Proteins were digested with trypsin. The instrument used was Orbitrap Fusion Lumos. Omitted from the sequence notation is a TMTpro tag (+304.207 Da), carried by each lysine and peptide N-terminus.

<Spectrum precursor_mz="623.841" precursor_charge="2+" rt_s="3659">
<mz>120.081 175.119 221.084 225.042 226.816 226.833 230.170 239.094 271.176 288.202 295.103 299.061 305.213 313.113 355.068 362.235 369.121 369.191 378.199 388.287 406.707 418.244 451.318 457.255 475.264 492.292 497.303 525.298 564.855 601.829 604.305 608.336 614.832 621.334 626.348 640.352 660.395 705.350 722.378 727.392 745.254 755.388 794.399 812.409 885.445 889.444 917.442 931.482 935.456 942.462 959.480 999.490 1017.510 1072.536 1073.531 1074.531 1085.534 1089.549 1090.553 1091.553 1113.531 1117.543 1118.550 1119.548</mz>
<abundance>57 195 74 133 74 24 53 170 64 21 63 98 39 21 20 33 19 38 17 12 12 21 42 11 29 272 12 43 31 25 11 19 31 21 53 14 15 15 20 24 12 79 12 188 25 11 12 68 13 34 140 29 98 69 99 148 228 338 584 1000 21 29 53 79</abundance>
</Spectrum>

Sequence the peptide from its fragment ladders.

Precursor m/z = 623.841, charge = 2+, neutral mass = 1245.667 Da.

y-ion series, C-terminus onward, starting at 19.018 (water plus a proton):
y1 175.119: +156.101 = R
y2 288.202: +113.083 = L/I
y4 492.292: +204.090 = a gap consistent with F + G
y5 621.334: +129.042 = E
y6 722.378: +101.044 = T
y7 885.445: +163.067 = Y
From the final y ion to the full peptide (MH+): 361.23 = G with the terminal +304.21

b series, reading in from the N-terminus, initial value a proton (1.007):
b1 362.235: +361.228 = G with the terminal +304.21
b2 525.298: +163.063 = Y
b3 626.348: +101.050 = T
b4 755.388: +129.040 = E
b5 812.409: +57.021 = G
b6 959.480: +147.071 = F
Remaining mass between the last b ion and MH+ - H2O: 269.18 = a gap consistent with L/I + R

The assignment is GYTEGFLR, and calculation gives its mass as 1245.668 Da. Note that the steps do not separate L from I.

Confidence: 99%
Peak assignments: 120.08 = immonium F; 175.12 = y1; 271.18 = y2-NH3; 288.20 = y2; 305.21 = tag ion; 362.24 = b1; 418.24 = y3-NH3; 475.26 = y4-NH3; 492.29 = y4; 497.30 = a2; 525.30 = b2; 604.31 = y5-NH3; 608.34 = b3-H2O; 614.83 = parent-H2O²⁺; 621.33 = y5; 626.35 = b3; 705.35 = y6-NH3; 722.38 = y6; 727.39 = a4; 755.39 = b4; 794.40 = b5-H2O; 812.41 = b5; 885.45 = y7; 931.48 = a6; 959.48 = b6